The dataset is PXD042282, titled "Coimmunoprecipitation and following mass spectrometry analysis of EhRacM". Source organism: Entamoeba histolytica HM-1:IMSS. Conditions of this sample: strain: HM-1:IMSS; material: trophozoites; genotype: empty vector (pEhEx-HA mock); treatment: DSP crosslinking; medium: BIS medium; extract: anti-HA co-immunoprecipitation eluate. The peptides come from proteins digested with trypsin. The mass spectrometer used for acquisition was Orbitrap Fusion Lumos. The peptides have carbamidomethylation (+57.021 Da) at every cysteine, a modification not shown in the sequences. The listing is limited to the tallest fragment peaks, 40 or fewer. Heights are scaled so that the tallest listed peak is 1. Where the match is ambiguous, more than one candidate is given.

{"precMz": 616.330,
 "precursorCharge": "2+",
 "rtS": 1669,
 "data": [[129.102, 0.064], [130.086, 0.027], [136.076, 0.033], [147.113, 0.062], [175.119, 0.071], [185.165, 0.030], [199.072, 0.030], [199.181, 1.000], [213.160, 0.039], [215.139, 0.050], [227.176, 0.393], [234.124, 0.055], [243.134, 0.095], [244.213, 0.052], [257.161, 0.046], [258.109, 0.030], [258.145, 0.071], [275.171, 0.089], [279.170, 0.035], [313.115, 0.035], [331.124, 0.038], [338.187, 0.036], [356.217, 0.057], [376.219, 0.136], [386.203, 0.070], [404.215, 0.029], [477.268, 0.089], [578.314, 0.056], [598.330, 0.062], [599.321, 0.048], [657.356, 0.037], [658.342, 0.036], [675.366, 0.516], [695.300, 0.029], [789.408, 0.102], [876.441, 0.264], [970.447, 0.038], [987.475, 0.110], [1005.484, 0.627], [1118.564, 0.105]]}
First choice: IIESNPTTTQK, almost certain
Elemental formula: C52H90N14O20
Share of listed intensity explained: 88%
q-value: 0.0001
Source protein: LIM zinc finger domain containing protein (EHI_158150, C4M2D4)
Protein positions: 147-157
Species: Entamoeba histolytica
Ion assignments: y1-H2O 129.10; y1-NH3 130.09; y1 147.11; a2 199.18; IE-CO internal 215.14; b2 227.18; IE internal 243.13; y2-H2O 257.16; y2-NH3 258.15; y2 275.17; ESN-H2O internal 313.12; ESN internal 331.12; y6^2+ 338.19; b3 356.22; y3 376.22; y7-H2O^2+ 386.20; y4 477.27; y5 578.31; y6-H2O 657.36; y6-NH3 658.34; y6 675.37; y7 789.41; y8 876.44; y9-H2O 987.48; y9 1005.48; y10 1118.56